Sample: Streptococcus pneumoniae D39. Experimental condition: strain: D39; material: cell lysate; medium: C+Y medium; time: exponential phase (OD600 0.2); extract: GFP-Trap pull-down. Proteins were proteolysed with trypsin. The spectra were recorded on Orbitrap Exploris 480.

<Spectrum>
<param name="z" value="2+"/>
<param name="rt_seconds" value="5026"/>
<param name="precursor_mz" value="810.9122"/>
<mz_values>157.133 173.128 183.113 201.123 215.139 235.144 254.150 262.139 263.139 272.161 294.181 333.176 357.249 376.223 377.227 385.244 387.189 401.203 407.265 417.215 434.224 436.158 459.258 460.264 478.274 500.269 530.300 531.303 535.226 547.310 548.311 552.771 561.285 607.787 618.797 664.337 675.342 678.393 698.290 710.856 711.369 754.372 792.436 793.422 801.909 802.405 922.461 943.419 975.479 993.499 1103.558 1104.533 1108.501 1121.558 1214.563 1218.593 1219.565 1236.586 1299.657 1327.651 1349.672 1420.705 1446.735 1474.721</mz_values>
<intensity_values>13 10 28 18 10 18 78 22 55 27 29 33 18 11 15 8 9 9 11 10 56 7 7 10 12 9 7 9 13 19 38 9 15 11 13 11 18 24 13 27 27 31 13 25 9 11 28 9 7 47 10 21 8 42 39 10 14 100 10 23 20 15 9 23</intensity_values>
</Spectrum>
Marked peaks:
173.128	a_2
183.113	b_2-18
201.123	b_2
254.150	b_3-18
272.161	b_3
294.181	y_2
357.249	a_4
385.244	b_4
387.189	int SAID
407.265	y_3
500.269	b_5
552.771	y_9-17^2
561.285	y_9^2
607.787	b_11^2
618.797	y_10^2
675.342	y_11^2
678.393	y_5
710.856	y_12^2
754.372	y_13^2
793.422	y_6
801.909	precursor-18^2
802.405	precursor-17^2
922.461	y_7
975.479	y_8-18
993.499	y_8
1103.558	y_9-18
1104.533	y_9-17
1121.558	y_9
1214.563	b_11
1219.565	y_10-17
1236.586	y_10
1299.657	a_12
1327.651	b_12
1349.672	y_11
1420.705	y_12
1474.721	b_13
Proposed peptide: LSAIDQAEDRDLFK
Reliability: 0.99
Mods: none
Precursor mass error: -3.5 ppm
Intensity explained: 64%
Protein: Carbamoyl phosphate synthase large chain (carB, Q04K48)
Protein positions: 120-133
Observed mass: 1619.810 Da
Order not fixed by the main ion series: R10-D11